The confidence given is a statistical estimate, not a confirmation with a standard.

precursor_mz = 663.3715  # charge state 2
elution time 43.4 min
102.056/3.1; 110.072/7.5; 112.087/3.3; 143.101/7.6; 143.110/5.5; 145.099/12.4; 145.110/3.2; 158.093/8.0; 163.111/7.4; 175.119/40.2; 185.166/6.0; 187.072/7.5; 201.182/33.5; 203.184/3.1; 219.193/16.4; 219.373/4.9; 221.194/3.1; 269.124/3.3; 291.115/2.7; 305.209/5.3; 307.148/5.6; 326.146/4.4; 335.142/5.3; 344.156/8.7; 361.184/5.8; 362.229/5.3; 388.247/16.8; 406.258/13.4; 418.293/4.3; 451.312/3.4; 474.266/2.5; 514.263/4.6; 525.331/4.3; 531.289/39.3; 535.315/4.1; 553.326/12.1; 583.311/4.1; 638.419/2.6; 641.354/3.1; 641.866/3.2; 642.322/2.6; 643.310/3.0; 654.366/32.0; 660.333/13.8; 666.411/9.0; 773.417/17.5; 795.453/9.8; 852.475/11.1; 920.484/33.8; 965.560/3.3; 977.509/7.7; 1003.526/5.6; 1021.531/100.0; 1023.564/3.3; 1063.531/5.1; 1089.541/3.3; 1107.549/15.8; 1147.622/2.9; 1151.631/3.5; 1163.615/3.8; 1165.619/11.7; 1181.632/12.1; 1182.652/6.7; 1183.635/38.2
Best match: [iTRAQ8plex]-TFLEGLGER [very high, 99%]
Modified residues: an iTRAQ 8-plex tag on the N-terminus
Chemical formula: C52[13C]7H96N15[15N]O18
Intensity explained: 43%
Source protein: C-type lectin domain-containing protein (C7M84_006993, A0A3R7P3L1)
Location: 131-139
Protein's organism: Penaeus vannamei
Neutral mass: 1324.728 Da
Stretches of unproven order: G7-E8
Peak annotations:
175.119,y1
361.184,y3
474.266,y4
531.289,y5
660.333,y6
773.417,y7
920.484,y8
406.258,b1
553.326,b2
666.411,b3
795.453,b4
852.475,b5
965.560,b6
1151.631,b8
158.093,y1-NH3
344.156,y3-NH3
514.263,y5-NH3
642.322,y6-H2O
643.310,y6-NH3
535.315,b2-H2O
525.331,a2
638.419,a3
654.366,precursor-H2O(2+)
187.072,int. EG
102.056,immonium E
112.087,immonium R-NH3

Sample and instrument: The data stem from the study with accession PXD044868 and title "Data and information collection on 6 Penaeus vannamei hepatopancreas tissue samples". The specimen is from Penaeus vannamei. Conditions of this sample: material: hepatopancreas; treatment: white spot syndrome virus infection; time: 12 h post infection. Enzyme: trypsin. The measurements were made on Q Exactive HF.